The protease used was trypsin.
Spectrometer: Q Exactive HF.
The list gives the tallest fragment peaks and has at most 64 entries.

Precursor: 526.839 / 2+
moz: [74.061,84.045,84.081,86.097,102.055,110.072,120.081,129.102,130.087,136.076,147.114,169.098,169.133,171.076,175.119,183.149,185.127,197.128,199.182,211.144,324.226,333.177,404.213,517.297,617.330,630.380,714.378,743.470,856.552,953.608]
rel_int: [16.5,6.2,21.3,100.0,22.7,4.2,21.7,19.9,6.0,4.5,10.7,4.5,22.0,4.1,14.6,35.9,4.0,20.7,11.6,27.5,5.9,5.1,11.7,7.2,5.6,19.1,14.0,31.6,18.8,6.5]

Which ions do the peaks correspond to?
{"147.114": "y1+", "333.177": "y3+", "404.213": "y4+", "517.297": "y5+", "630.380": "y6+", "743.470": "y7+", "856.552": "y8+", "953.608": "y9+", "197.128": "b2+", "129.102": "y1-H2O+", "130.087": "y1-NH3+", "169.133": "a2+", "183.149": "int(PL-CO)", "185.127": "int(IA)", "211.144": "int(PL)", "324.226": "int(PLL)", "84.045": "imm. E-H2O", "84.081": "imm. K-NH3", "86.097": "imm. L/I", "102.055": "imm. E"}

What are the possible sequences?
#1 VPLLLIAGEK: 99%

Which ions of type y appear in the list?
y1, y3, y4, y5, y6, y7, y8 and y9.

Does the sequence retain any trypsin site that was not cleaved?
None.